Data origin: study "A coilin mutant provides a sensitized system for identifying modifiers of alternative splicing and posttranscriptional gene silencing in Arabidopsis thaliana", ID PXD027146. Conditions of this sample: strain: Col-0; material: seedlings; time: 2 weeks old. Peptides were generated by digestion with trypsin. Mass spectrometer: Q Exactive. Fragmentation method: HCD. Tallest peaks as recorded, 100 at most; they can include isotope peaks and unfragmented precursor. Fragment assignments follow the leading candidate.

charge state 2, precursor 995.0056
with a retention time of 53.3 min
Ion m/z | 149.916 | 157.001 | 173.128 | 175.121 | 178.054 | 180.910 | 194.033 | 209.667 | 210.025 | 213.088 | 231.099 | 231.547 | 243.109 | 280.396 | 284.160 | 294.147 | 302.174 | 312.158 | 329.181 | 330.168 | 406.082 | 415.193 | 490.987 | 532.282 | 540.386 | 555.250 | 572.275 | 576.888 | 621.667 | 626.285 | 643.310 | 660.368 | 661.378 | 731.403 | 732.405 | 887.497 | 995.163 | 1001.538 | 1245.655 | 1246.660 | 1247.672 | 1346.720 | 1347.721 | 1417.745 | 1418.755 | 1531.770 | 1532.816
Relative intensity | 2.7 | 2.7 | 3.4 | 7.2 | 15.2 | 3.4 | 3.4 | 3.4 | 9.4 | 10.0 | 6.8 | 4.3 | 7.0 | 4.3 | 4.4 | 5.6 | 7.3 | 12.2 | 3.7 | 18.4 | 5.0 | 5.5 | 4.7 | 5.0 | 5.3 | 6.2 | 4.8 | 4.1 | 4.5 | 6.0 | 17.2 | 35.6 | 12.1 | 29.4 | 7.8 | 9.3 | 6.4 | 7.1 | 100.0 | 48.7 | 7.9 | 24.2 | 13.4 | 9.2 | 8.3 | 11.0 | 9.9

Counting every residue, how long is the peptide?
The peptide is 19 residues long.

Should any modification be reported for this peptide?
Yes, the peptide bears acetylation on the N-terminus.

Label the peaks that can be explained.
175.121 y(1) +R, 660.368 y(6), 731.403 y(7) +A, 887.497 y(9) +GV, 1001.538 y(10) +N, 1245.655 y(12) +PF, 1346.720 y(13) +T, 1417.745 y(14) +A, 1531.770 y(15) +N, 231.099 b(2) +[+42.0106]-ST, 330.168 b(3) +V, 572.275 b(5) +QN, 643.310 b(6) +A, 213.088 b(2)-H2O, 312.158 b(3)-H2O, 555.250 b(5)-NH3, 626.285 b(6)-NH3, 302.174 a(3), 243.109 internal QN, 329.181 internal TVQ, 415.193 internal QNAT, 732.405 y(7) 13C, 1246.660 y(12) 13C, 1247.672 y(12) 13C2, 1347.721 y(13) 13C, 1418.755 y(14) 13C

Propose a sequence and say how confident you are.
[+42.0106]-STVQNATPFNGVAPSTTVR
Confidence: firm, 99%

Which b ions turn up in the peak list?
b2, b3, b5 and b6.

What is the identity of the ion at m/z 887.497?
Assignment for m/z 887.497: y(9), i.e. the last 9 residues (GVAPSTTVR), charge 1+.

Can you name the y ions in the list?
y1, y6, y7, y9, y10, y12, y13, y14 and y15.

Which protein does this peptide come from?
Nitrilase 1 (NIT1, P32961), residues 8 to 26; number of other genes with the same peptide: 2.